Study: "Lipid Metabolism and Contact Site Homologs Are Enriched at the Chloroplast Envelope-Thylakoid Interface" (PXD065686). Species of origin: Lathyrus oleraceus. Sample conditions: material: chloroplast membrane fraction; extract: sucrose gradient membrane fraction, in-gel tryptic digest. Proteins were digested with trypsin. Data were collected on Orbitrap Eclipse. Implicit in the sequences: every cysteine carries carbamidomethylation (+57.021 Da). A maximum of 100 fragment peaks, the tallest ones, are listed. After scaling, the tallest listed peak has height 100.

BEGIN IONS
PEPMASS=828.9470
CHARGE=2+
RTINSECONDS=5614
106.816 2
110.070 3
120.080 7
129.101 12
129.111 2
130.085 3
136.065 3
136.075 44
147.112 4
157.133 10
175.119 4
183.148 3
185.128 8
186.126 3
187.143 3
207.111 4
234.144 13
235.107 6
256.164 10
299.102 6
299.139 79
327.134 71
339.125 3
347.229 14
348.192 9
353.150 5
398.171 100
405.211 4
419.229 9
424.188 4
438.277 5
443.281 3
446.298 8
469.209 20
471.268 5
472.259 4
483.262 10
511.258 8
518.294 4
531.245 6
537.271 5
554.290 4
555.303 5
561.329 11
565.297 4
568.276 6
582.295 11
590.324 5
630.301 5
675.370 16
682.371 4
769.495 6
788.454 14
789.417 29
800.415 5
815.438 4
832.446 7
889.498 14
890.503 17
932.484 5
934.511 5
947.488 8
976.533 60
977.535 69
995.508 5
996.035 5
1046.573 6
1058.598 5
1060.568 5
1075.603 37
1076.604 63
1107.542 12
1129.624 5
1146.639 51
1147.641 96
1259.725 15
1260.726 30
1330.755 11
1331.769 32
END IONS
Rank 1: YYAIAVSTLNDVLSK, very high
PTMs: none
Molecular formula: C76H121N17O24
Calculated mass: 1655.8770 Da
Matched intensity: 60%
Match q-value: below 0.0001
Observed mass: 1655.879 Da
Peak annotations: y1-18 129.101, y1-17 130.085, immonium Y 136.075, y1 147.112, int(AI-28) 157.133, int(AI) 185.128, y2 234.144, int(YA) 235.107, int(AIA) 256.164, a2 299.139, b2 327.134, y3 347.229, int(YAI) 348.192, b3 398.171, int(YAIA) 419.229, y4 446.298, a4 483.262, b4 511.258, y5 561.329, b5 582.295, y6 675.370, y7 788.454, y8 889.498, y9 976.533, y9 iso1 977.535, y10 1075.603, y11-17 1129.624, y11 1146.639, y12 1259.725, y13 1330.755